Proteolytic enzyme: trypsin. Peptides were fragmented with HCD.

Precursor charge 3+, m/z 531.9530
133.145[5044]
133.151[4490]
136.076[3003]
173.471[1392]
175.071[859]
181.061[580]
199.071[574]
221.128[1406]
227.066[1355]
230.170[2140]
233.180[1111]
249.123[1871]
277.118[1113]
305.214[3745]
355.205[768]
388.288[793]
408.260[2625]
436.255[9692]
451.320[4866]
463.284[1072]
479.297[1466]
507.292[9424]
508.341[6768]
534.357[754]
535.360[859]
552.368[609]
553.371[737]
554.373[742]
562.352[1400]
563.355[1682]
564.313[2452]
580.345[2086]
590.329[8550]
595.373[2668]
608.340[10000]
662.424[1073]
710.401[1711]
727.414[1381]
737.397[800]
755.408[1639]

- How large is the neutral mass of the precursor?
  First m/z − 1.00728, then × 3: 1592.837 Da.

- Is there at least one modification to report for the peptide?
  Yes, list an iTRAQ 8-plex tag on the N-terminus and an iTRAQ 8-plex tag on K9.

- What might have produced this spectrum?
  {"(itraq8)-MATFEDSGK(itraq8)": "99%"}

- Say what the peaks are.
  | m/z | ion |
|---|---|
| 221.128 | internal TF-CO |
| 249.123 | internal TF |
| 277.118 | internal FE |
| 305.214 | tag ion |
| 408.260 | a1+ |
| 436.255 | b1+ |
| 451.320 | y1+ |
| 479.297 | a2+ |
| 507.292 | b2+ |
| 508.341 | y2+ |
| 580.345 | a3+ |
| 590.329 | b3-H2O+ |
| 595.373 | y3+ |
| 608.340 | b3+ |
| 710.401 | y4+ |
| 727.414 | a4+ |
| 737.397 | b4-H2O+ |
| 755.408 | b4+ |

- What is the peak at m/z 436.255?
  The ion at m/z 436.255 is b1+, corresponding to the first residue (M), charge 1+.

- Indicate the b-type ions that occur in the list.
  b1, b2, b3 and b4.